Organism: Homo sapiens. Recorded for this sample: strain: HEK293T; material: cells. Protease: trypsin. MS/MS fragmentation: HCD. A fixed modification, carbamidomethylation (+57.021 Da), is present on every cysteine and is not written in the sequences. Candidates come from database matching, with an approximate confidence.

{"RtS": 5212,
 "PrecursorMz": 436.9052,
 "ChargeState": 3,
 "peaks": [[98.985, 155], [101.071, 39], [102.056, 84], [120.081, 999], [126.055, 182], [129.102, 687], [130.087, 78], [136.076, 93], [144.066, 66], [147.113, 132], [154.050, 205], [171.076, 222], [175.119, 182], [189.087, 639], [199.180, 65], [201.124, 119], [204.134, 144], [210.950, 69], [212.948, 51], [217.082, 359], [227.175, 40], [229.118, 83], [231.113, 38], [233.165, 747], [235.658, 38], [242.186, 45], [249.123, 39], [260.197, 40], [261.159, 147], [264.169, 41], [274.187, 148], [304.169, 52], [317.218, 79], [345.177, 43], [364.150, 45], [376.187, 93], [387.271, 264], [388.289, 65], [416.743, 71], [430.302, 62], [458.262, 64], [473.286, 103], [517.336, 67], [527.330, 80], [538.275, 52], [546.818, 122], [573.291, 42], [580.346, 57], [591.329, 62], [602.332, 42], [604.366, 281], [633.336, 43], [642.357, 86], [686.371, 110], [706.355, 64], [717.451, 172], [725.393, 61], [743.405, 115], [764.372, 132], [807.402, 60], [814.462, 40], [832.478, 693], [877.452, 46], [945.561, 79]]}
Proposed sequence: SEFIDLSEKIK (prob. 90%)
Modified residues: none | Error: -2.7 ppm | Bond coverage: 9 of 10 | Source protein: DNA-directed RNA polymerase I subunit RPA2 (POLR1B, Q9H9Y6) | Residues: 776-786 | Protein's organism: Homo sapiens | Order not shown by the fragments: S1-E2
Peak labels: 102.056 [E immonium], 120.081 [F immonium], 129.102 [y1-H2O], 130.087 [y1-NH3], 147.113 [y1], 189.087 [a2], 201.124 [int LS], 217.082 [b2], 229.118 [int ID], 233.165 [int FI-CO], 260.197 [y2], 261.159 [int FI], 345.177 [int SEK], 364.150 [b3], 376.187 [int FID], 388.289 [y3], 416.743 [y7^2], 458.262 [int LSEK], 473.286 [y8^2], 517.336 [y4], 546.818 [y9^2], 573.291 [b10-NH3^2], 602.332 [y10-H2O^2], 604.366 [y5], 717.451 [y6], 814.462 [y7-H2O], 832.478 [y7], 945.561 [y8]
Apparently also in the isolation window: IKFLTDGM(ox)LVR (3+), giving 175.119 [y1], 242.186 [b2], 274.187 [y2], 387.271 [y3], 591.329 [y5], 706.355 [y6], 807.402 [y7]